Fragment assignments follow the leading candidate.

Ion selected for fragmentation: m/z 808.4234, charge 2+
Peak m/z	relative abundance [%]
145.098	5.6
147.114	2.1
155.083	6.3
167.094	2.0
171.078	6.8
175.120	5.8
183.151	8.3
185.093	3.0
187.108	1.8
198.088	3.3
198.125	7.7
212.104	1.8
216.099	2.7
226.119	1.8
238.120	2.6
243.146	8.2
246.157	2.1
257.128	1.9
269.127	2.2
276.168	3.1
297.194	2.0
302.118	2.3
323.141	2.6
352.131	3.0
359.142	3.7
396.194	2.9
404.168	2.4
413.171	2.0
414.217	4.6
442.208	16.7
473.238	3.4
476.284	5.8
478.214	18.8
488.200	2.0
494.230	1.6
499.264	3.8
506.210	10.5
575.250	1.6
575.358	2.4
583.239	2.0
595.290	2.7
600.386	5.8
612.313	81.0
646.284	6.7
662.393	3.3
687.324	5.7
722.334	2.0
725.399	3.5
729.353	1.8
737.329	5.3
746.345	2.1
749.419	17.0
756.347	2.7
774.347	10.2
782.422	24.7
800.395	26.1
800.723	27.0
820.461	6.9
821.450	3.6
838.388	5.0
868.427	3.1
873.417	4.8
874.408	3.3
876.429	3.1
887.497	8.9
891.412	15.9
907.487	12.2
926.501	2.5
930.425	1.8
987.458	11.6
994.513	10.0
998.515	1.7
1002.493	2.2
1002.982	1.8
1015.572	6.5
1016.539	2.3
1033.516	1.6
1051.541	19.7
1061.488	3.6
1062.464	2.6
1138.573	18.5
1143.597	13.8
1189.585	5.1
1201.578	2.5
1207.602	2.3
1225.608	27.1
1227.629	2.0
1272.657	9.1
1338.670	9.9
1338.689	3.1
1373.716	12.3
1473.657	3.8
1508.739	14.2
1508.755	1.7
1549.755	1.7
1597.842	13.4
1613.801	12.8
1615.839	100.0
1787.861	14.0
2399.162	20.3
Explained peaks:
175.120  y1+ +R
246.157  y2+ +A
600.386  y5+ +QLL
887.497  y8+ +TAD
1015.572  y9+ +Q
1143.597  y10+ +Q
1272.657  y11+ +E
1373.716  y12+ +T
243.146  b2+ +[Carbamidomethyl]-GK
473.238  b4+ +TE
729.353  b6+ +QQ
998.515  y9-NH3+
226.119  b2-NH3+
1615.839  prec+
Sequences that fit:
1) [Carbamidomethyl]-GKTEQQTADQLLAR	very low
2) GK[Carbamidomethyl]TEQQTADQLLAR	very low

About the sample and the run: The sample was obtained from Homo sapiens. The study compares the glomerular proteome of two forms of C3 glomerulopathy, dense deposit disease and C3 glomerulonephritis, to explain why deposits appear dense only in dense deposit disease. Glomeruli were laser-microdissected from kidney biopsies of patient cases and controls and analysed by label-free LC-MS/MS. The sample: material: laser-microdissected glomeruli (FFPE kidney biopsy); clinical group: dense deposit disease. Enzyme used for proteolysis: trypsin.